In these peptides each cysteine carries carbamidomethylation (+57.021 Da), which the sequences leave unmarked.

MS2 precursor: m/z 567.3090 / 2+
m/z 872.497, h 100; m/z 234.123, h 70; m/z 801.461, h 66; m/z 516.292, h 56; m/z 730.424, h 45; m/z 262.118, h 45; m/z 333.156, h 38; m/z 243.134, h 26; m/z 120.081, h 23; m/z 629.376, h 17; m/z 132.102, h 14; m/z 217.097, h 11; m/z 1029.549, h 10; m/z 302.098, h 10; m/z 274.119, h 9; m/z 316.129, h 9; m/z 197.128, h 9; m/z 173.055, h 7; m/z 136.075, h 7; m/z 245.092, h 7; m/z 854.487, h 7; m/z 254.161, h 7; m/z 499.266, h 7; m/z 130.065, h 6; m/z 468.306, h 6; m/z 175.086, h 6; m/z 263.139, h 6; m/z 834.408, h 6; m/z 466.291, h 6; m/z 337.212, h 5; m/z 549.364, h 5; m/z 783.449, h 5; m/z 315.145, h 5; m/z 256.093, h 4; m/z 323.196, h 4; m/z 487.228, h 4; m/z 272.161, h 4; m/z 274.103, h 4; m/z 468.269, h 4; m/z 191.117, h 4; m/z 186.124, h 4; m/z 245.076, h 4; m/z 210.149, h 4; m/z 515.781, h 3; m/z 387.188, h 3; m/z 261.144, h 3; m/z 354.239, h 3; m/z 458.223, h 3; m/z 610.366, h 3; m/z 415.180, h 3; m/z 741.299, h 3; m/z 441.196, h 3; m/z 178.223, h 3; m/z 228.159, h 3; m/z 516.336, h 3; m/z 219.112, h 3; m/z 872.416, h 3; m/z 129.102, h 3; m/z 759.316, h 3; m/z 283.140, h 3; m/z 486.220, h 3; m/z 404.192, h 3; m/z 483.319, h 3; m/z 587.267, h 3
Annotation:
y(2): 263.139
y(4): 516.292
y(5): 629.376
y(6): 730.424
y(7): 801.461
y(8): 872.497
b(2): 262.118
b(3): 333.156
b(4): 404.192
y(4)-NH3: 499.266
y(7)-H2O: 783.449
y(8)-H2O: 854.487
b(2)-NH3: 245.092
b(3)-H2O: 315.145
b(3)-NH3: 316.129
b(5)-H2O: 487.228
a(2): 234.123
int(FA-CO): 191.117
int(FA): 219.112
int(PR): 254.161
imm(F): 120.081
Call: NFAATIPRPF
Reliability: secure, 99%
Modified residues: none | Formula: C54H80N14O13 | Monoisotopic mass: 1132.6029 Da | Precursor mass error: +0.5 ppm | Matched intensity: 69% | Bonds covered: 6 of 9 | Species: Homo sapiens | Measured neutral mass: 1132.603 Da | Specificity: one end was not made by the enzyme

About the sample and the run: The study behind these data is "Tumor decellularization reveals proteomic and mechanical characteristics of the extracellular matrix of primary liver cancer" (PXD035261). Material from Homo sapiens was analysed. Digestion: trypsin. Fragmentation by HCD; spectra measured on Orbitrap Fusion Lumos.